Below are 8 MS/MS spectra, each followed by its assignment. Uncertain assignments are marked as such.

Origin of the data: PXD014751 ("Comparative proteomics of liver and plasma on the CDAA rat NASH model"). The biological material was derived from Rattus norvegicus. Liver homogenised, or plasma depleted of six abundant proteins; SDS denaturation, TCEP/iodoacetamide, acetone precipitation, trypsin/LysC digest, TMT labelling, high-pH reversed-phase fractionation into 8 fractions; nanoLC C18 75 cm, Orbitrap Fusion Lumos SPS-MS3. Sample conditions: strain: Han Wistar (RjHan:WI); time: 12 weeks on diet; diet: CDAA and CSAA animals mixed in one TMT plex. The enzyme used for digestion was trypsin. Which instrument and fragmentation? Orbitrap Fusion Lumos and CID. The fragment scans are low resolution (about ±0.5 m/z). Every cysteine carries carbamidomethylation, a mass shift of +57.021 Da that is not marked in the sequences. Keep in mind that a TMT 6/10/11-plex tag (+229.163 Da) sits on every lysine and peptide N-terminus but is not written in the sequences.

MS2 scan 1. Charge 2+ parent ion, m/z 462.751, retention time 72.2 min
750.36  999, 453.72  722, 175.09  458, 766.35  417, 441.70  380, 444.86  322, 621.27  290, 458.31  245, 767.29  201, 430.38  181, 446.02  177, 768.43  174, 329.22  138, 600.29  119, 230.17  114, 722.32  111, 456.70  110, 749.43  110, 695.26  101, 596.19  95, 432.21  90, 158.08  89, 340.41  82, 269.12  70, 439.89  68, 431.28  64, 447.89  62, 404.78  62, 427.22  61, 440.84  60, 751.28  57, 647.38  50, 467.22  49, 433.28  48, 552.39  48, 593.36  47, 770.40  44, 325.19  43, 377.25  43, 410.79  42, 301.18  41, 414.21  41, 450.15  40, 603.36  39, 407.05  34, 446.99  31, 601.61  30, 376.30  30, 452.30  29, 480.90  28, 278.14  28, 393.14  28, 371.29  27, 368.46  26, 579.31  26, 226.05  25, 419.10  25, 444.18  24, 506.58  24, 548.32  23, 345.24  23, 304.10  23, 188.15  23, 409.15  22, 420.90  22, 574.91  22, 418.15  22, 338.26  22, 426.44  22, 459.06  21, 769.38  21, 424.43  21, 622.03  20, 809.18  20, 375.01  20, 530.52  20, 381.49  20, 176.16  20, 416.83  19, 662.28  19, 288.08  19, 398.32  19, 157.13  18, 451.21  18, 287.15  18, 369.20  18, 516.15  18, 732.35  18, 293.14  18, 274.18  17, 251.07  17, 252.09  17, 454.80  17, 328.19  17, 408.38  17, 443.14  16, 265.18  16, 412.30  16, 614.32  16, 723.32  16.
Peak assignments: none made
What it could be: unidentified

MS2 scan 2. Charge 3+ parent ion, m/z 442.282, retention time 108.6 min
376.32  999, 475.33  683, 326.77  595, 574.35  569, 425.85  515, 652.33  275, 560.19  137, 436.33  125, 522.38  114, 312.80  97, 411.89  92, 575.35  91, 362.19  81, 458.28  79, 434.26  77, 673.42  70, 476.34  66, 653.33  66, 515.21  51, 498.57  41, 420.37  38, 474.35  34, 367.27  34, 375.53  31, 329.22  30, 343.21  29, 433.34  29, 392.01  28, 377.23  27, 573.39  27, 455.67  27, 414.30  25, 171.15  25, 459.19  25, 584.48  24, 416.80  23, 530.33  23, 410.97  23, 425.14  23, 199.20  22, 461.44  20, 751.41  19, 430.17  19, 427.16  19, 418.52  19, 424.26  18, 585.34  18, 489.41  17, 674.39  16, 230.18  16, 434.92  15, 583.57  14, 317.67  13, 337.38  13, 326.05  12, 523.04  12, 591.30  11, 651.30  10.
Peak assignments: 326.77 b4++; 329.22 b1; 376.32 y1; 425.85 b6++; 436.33 parent-H2O+++; 458.28 y2-NH3; 459.19 y2-NH3 13C; 475.33 y2; 476.34 y2 13C; 652.33 b4; 653.33 b4 13C; 673.42 y4; 674.39 y4 13C
What it could be:
- VSVHTPVK 80%

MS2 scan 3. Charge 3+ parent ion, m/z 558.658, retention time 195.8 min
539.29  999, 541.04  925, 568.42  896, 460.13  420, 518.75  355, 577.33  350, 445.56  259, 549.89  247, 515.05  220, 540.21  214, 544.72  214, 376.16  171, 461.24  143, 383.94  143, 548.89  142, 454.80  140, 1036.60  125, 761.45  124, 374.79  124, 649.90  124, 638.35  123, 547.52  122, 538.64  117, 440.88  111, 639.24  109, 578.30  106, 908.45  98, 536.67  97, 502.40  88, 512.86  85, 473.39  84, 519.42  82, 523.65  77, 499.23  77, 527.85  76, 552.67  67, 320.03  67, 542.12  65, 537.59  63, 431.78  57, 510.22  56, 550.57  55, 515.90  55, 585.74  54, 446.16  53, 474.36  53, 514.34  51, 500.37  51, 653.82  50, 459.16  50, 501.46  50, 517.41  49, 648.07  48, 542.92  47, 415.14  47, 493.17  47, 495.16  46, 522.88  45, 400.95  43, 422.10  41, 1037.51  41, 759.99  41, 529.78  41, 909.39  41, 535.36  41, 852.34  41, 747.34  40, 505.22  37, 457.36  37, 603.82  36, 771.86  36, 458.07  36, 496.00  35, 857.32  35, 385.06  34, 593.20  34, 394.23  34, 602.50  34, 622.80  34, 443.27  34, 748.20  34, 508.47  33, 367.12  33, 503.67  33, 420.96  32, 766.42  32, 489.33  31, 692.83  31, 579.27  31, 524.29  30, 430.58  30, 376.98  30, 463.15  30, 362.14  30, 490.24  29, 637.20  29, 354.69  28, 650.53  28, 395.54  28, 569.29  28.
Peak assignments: 376.16 y1; 376.98 y1 13C; 383.94 y4++; 454.80 b6++; 518.75 b7++; 539.29 y2; 540.21 y2 13C; 568.42 b8++; 577.33 b3; 578.30 b3 13C; 638.35 y3; 649.90 b9++; 761.45 b5; 766.42 y4; 908.45 b6; 909.39 b6 13C; 1036.60 b7; 1037.51 b7 13C
What it could be:
- SFIPSFQVYK 85%
PTMs: only the fixed ones; Matched intensity: 39%; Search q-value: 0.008

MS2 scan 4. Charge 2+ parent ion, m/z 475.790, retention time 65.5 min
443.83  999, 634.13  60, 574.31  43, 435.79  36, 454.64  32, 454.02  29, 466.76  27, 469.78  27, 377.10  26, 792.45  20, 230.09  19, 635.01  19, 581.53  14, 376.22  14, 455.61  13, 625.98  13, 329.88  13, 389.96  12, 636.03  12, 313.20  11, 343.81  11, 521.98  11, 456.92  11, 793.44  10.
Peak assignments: none made
What it could be: no confident match

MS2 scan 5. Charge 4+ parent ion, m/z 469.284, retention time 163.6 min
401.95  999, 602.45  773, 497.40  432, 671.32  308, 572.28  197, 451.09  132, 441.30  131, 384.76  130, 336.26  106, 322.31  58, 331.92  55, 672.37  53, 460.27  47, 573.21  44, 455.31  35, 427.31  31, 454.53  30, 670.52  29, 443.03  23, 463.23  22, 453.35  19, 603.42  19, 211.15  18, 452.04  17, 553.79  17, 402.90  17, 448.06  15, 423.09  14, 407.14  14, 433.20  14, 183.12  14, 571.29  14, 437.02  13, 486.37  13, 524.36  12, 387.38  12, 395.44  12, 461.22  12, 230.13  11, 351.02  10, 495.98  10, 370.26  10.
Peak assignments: 331.92 y6+++; 336.26 b4++; 384.76 b5++; 401.95 y8+++; 441.30 b6++; 497.40 y6++; 572.28 b3; 573.21 b3 13C; 602.45 y8++; 671.32 b4; 672.37 b4 13C
What it could be:
- VWGVPIPVFHHK 80%

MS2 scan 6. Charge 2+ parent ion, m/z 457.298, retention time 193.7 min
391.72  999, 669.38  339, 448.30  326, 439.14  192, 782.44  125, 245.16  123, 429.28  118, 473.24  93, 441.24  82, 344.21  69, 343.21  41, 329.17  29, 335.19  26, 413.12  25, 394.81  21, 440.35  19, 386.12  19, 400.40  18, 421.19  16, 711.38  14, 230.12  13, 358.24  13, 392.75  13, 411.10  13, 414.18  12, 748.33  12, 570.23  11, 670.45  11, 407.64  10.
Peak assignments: none made
What it could be: unidentified

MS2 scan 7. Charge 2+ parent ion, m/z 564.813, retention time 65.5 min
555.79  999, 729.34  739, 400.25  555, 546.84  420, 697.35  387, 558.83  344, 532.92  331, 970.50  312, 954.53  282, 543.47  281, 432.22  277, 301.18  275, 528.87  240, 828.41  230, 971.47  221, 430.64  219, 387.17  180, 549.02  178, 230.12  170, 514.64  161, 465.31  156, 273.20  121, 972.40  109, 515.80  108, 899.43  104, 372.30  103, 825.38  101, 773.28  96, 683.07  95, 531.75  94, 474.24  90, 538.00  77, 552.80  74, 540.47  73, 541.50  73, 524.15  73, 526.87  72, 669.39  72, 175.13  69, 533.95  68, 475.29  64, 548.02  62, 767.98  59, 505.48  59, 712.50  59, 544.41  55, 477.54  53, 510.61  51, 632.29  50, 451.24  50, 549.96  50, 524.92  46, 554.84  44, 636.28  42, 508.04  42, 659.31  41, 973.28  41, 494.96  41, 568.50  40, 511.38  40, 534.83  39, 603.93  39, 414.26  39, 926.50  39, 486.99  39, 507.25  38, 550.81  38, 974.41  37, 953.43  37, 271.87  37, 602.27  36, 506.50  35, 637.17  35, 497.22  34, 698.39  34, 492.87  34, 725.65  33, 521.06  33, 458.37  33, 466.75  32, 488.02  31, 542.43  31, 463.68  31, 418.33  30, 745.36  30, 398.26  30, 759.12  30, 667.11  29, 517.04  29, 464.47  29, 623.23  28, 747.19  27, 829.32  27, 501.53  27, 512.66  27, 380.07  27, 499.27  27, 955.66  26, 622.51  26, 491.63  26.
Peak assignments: 175.13 y1; 273.20 a1; 301.18 b1; 372.30 a2; 400.25 b2; 432.22 y3; 497.22 b3; 555.79 parent-H2O++; 632.29 y5; 697.35 b5; 698.39 b5 13C; 729.34 y6; 825.38 b6; 828.41 y7; 829.32 y7 13C; 954.53 b7; 955.66 b7 13C
What it could be:
- AVPAEQER 85%
PTMs: only the fixed ones; Matched intensity: 40%; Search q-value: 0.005

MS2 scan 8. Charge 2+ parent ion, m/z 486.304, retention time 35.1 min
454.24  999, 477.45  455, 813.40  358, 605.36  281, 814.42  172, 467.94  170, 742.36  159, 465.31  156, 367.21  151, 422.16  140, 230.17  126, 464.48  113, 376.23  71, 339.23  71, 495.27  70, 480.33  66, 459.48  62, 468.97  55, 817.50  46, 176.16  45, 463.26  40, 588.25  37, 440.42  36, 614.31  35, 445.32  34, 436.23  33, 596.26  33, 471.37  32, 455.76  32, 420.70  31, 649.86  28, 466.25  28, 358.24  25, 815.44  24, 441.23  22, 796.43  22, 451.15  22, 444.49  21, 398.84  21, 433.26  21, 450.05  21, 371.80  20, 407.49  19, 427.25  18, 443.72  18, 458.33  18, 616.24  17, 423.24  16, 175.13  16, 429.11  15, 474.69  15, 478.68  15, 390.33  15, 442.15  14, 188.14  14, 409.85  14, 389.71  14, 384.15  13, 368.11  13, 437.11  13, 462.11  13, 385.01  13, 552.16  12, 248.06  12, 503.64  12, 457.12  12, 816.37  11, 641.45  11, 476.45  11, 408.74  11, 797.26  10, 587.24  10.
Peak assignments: none made
What it could be: unidentified